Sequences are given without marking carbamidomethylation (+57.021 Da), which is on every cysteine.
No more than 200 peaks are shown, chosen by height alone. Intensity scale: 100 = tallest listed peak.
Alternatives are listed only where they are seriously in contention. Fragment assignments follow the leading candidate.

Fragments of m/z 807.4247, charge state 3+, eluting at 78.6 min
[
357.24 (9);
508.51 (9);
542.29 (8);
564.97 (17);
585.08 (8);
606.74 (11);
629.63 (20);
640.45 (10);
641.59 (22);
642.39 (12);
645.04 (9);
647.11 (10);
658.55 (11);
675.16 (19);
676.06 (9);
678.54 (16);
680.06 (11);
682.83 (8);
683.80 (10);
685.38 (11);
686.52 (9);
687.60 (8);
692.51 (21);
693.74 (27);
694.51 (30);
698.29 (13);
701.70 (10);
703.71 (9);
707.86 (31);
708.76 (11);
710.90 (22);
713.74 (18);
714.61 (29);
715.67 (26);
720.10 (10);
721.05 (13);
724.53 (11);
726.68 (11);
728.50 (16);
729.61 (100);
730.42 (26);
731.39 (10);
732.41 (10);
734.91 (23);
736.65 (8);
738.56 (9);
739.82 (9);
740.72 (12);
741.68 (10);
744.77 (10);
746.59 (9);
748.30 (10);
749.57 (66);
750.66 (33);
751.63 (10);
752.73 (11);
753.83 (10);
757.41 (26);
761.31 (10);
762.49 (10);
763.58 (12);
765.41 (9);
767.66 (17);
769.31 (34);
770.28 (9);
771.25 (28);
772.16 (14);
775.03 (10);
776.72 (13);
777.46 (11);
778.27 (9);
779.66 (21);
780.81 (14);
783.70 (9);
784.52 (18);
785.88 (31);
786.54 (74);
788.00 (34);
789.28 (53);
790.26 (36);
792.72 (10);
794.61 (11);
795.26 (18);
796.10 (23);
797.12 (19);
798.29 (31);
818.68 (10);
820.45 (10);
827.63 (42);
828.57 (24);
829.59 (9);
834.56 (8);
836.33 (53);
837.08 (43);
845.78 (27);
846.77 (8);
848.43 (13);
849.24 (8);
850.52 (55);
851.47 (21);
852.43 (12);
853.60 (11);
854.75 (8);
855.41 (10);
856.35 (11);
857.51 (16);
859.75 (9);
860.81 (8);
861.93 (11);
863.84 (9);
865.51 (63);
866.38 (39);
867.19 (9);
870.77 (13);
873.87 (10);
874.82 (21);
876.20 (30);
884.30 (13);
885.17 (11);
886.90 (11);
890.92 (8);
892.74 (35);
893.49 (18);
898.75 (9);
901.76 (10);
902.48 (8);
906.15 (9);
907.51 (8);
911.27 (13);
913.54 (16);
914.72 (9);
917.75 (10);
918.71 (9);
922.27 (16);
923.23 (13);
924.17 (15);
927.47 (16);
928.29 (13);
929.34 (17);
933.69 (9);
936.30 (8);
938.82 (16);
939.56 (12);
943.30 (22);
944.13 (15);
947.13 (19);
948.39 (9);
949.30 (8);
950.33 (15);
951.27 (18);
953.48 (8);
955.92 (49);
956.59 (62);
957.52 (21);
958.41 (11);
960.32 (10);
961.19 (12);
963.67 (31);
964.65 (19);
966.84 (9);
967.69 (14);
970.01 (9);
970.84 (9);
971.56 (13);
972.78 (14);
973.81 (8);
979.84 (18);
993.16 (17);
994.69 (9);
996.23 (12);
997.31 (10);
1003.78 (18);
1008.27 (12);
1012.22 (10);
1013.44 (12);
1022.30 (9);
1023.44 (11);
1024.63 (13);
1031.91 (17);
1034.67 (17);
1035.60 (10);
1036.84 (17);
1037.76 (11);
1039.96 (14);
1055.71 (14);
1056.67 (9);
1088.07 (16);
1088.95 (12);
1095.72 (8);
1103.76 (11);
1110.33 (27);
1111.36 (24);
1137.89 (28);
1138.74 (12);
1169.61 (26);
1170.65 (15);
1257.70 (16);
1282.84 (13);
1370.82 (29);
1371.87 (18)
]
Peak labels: 692.51 y6+, 749.57 y7+ +G, 850.52 y8+ +T, 963.67 y9+ +I, 1034.67 y10+ +A, 647.11 y12++ +EE, 703.71 y13++ +L, 902.48 b7+, 1257.70 b10+ +ILE, 629.63 b10++, 729.61 b12++ +EA, 785.88 b13++ +I, 836.33 b14++ +T, 996.23 b17++ +GDF, 827.63 b14-H2O++, 750.66 y7+ iso1, 851.47 y8+ iso1, 964.65 y9+ iso1, 1035.60 y10+ iso1
Possible identities:
1. EFRGQHFILEEAITGDFALVK [very high]
Modified residues: none
Elemental formula: C112H170N28O32
Theoretical neutral mass: 2419.2536 Da
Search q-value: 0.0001
Source protein: Succinyl-CoA:3-ketoacid coenzyme A transferase 1, mitochondrial (Oxct1, B2GV06)
Position in protein: 191-211
Species: Rattus norvegicus
Observed mass: 2419.252 Da

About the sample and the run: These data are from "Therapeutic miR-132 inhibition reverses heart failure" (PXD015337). The origin of the sample is Rattus norvegicus. Experimental condition: material: neonatal rat cardiomyocytes, membrane protein fraction. Digest: trypsin. Run on Orbitrap Fusion Lumos. Fragment tolerance: 0.5 m/z.